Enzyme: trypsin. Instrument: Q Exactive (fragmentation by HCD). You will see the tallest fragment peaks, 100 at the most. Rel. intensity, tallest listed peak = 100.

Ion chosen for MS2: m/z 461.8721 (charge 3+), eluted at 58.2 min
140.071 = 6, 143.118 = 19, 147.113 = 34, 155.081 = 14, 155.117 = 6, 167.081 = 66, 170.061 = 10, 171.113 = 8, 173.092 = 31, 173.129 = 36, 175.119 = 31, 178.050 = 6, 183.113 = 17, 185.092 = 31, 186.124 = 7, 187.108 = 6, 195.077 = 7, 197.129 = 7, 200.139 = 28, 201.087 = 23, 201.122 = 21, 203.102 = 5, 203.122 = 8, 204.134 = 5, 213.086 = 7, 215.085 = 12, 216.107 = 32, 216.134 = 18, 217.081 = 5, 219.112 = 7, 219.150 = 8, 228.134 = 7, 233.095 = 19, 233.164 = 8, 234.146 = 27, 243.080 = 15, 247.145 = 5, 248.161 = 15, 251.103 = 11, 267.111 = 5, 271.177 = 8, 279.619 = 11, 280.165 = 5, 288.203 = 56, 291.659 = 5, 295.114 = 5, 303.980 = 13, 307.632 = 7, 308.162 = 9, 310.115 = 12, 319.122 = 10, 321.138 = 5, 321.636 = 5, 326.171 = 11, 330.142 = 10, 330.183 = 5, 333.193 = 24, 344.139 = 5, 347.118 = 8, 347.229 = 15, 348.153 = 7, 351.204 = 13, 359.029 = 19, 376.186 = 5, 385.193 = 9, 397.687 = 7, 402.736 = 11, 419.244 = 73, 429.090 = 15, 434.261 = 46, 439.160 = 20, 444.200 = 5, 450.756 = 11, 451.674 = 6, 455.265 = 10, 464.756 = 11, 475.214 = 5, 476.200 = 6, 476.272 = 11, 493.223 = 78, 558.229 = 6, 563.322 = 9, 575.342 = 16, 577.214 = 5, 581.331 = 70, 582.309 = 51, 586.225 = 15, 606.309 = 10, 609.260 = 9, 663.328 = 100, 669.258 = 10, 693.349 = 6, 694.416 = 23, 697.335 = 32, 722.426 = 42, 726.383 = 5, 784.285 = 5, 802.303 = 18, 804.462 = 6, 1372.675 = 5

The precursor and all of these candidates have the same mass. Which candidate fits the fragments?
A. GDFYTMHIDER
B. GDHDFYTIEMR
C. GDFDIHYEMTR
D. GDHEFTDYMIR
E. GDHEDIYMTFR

Answer: D
How many b and y ions match? 1 for A, 3 for B, 1 for C, 11 for D and 3 for E.

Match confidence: 0.99
Labelled peaks:
175.12 → y1
271.18 → y2-NH3
288.20 → y2
291.66 → y4²⁺
310.12 → b3
344.14 → b6²⁺
419.24 → y3
439.16 → b4
558.23 → a5
582.31 → y4
586.23 → b5
669.26 → b6-H2O
697.34 → y5
784.29 → b7-H2O
802.30 → b7